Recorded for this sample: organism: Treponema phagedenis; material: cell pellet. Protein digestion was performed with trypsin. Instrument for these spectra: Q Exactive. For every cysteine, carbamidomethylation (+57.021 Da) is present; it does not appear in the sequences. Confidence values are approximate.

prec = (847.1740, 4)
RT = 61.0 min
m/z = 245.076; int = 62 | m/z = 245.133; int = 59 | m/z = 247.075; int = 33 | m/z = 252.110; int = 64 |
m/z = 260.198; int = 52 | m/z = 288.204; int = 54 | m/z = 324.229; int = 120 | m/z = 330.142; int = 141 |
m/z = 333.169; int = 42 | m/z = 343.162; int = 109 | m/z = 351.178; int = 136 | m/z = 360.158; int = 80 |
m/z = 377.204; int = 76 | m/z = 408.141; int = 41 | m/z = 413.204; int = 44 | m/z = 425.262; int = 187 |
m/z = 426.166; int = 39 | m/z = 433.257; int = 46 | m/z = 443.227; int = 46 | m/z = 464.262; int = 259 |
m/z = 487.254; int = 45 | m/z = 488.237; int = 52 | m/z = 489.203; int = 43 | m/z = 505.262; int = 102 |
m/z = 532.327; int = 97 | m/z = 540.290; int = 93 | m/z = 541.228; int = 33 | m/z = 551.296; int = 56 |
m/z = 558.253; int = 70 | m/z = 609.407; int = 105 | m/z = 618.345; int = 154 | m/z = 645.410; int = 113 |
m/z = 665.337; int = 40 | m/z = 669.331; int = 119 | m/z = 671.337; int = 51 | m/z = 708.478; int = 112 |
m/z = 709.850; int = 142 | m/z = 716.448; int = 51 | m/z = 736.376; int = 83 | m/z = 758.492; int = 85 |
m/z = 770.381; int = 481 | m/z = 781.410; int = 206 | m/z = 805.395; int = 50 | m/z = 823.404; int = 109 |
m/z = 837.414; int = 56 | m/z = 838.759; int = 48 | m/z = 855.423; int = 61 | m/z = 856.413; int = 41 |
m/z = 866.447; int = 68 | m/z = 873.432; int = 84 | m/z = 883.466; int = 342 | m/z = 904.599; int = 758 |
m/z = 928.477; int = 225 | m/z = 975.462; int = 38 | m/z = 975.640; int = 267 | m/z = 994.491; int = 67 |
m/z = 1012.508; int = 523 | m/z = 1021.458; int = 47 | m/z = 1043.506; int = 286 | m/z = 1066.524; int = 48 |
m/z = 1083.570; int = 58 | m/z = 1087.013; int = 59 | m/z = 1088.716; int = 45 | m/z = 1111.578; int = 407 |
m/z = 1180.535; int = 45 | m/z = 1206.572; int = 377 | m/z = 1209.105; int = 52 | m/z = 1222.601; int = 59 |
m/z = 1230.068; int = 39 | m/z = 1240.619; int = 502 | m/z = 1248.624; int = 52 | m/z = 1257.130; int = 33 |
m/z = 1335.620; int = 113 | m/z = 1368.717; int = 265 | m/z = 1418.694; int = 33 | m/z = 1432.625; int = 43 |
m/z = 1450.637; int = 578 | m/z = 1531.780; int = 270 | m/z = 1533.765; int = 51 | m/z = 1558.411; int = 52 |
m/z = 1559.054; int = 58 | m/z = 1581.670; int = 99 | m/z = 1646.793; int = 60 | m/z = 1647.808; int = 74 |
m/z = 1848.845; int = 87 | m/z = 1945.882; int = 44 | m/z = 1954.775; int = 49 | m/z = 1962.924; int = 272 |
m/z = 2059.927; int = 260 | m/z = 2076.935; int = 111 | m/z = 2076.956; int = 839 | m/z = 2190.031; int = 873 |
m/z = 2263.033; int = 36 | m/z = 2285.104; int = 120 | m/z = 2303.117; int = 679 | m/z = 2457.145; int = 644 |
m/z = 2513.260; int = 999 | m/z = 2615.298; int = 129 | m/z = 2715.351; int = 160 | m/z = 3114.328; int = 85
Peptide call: SQNLDITTPILINNSDDYKEVEITEDIHR
Chance of being right: 99%
Formula: C145H233N39O54 | Theoretical neutral mass: 3384.6685 Da | Share of listed intensity explained: 55% | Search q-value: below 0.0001 | Measured neutral mass: 3384.667 Da
Identified fragments: 245.076 [int(ED)], 324.229 [int(PIL)], 330.142 [b3], 343.162 [int(NLD)], 425.262 [y3], 443.227 [b4], 540.290 [y4], 541.228 [b5-NH3], 558.253 [b5], 669.331 [y5], 671.337 [b6], 770.381 [y6], 855.423 [b8-H2O], 856.413 [b8-NH3], 873.432 [b8], 883.466 [y7], 994.491 [y8-H2O], 1012.508 [y8], 1083.570 [b10], 1087.013 [y18-NH3++], 1111.578 [y9], 1222.601 [y10-H2O], 1240.619 [y10], 1248.624 [y21-NH3++], 1257.130 [y21++], 1368.717 [y11], 1531.780 [y12], 1646.793 [y13], 1647.808 [y13 iso1], 1945.882 [y16-NH3], 1962.924 [y16], 2059.927 [y17-NH3], 2076.956 [y17], 2190.031 [y18], 2285.104 [y19-H2O], 2303.117 [y19], 2513.260 [y21], 2715.351 [y23]
Looks chimeric with: LMDEYDFYLQTEK, 2+, precursor 847.89. Ions: 245.133 [b2], 360.158 [b3], 377.204 [y3], 489.203 [b4], 505.262 [y4], 618.345 [y5], 781.410 [y6], 928.477 [y7], 1043.506 [y8], 1206.572 [y9], 1335.620 [y10], 1450.637 [y11]